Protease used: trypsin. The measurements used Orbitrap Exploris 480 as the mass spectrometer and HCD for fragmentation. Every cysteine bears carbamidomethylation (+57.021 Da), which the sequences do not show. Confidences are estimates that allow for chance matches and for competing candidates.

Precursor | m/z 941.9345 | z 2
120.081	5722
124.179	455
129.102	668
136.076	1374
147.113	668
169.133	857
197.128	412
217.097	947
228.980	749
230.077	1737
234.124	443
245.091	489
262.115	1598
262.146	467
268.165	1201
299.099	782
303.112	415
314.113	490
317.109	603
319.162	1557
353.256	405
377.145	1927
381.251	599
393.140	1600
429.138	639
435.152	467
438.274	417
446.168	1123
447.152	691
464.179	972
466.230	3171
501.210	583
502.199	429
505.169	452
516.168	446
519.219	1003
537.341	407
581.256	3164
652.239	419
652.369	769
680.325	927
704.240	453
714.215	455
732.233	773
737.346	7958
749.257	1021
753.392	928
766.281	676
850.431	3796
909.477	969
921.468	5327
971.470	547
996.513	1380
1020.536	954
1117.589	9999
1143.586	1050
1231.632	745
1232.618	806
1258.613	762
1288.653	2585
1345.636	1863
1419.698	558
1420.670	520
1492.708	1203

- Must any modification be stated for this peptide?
  The answer is no.

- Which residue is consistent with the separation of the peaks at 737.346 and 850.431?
  Subtraction gives 113.085, which matches the residue mass of leucine or isoleucine (L/I) (113.084).

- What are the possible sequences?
  FNDSMGNPVAIGVDFGDK
Match confidence: 0.99

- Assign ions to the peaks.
  immonium F: 120.08
y(1)-H2O: 129.10
y(1): 147.11
internal PV-CO: 169.13
internal PV: 197.13
internal ND: 230.08
a(2): 234.12
b(2)-NH3: 245.09
b(2): 262.12
internal PVA: 268.17
internal NDS-H2O: 299.10
internal MGN: 303.11
internal NDS: 317.11
y(3): 319.16
b(3): 377.15
internal PVAI: 381.25
internal DFGD: 435.15
internal PVAIG: 438.27
b(4)-H2O: 446.17
b(4)-NH3: 447.15
b(4): 464.18
y(4): 466.23
internal PVAIGV: 537.34
y(5): 581.26
b(6): 652.24
y(6): 680.33
y(7): 737.35
b(7)-NH3: 749.26
b(7): 766.28
y(8): 850.43
y(9): 921.47
y(10): 1020.54
y(11): 1117.59
y(12): 1231.63
y(13): 1288.65
y(14): 1419.70

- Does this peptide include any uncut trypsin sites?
  Zero.